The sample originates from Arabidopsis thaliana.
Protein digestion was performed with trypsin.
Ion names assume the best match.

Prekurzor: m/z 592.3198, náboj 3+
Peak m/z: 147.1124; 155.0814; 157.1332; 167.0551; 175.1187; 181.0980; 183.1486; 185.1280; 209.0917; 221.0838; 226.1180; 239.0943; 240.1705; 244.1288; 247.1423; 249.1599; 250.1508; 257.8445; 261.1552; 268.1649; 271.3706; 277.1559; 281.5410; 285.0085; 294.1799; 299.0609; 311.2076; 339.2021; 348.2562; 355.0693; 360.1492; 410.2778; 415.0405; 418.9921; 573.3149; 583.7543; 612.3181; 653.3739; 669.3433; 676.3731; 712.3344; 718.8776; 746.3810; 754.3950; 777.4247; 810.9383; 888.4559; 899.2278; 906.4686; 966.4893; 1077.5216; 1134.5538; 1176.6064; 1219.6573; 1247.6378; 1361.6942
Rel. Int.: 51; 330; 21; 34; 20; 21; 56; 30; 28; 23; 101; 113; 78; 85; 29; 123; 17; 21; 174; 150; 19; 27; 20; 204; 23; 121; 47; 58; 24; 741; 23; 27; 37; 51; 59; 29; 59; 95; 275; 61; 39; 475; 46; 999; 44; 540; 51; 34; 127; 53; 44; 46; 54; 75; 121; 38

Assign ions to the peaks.
147.1124 (y1); 261.1552 (y2); 966.4893 (y9); 612.3181 (y11++); 669.3433 (y12++); 718.8776 (y13++); 754.3950 (y14++); 810.9383 (y15++); 573.3149 (y16+++); 155.0814 (b2); 268.1649 (b3); 339.2021 (b4); 244.1288 (y2-NH3); 240.1705 (a3); 311.2076 (a4); 157.1332 (int(LA-CO)); 185.1280 (int(LA))

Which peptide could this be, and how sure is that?
GPLAVNTRPSSSFSINK (confidence 0.99)